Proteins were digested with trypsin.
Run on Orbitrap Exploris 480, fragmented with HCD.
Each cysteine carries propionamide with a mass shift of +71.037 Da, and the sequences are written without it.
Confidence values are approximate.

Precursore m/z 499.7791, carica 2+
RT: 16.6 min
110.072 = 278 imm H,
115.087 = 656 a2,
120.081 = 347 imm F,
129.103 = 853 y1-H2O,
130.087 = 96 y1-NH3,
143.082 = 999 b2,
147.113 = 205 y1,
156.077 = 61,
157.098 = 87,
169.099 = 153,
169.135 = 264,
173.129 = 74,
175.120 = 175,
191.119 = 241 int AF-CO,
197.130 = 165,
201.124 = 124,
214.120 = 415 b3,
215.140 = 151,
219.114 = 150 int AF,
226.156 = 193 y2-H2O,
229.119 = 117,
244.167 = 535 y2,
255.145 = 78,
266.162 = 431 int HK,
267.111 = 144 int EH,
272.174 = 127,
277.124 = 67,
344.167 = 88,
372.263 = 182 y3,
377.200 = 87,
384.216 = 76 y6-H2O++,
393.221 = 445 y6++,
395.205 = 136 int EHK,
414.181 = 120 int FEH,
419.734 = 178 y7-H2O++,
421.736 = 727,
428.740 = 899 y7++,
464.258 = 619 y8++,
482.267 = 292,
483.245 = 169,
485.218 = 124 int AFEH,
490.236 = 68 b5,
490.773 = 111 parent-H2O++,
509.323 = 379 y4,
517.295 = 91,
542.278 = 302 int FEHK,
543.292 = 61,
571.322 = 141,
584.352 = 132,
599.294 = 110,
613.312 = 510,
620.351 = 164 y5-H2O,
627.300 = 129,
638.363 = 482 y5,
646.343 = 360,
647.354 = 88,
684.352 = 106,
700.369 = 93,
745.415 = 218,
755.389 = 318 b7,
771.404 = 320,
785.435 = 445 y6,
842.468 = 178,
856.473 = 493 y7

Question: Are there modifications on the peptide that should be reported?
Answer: Nope.

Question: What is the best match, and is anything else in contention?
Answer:
1. AAAFEHKPK | very strong, 99%

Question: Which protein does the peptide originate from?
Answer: Serine hydroxymethyltransferase (glyA, A0A1M6HMU9, Desulfofundulus thermosubterraneus), residues 160 to 168.

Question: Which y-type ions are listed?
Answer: y1, y2, y3, y4, y5, y6, y7 and y8.

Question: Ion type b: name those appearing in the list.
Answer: b2, b3, b5 and b7.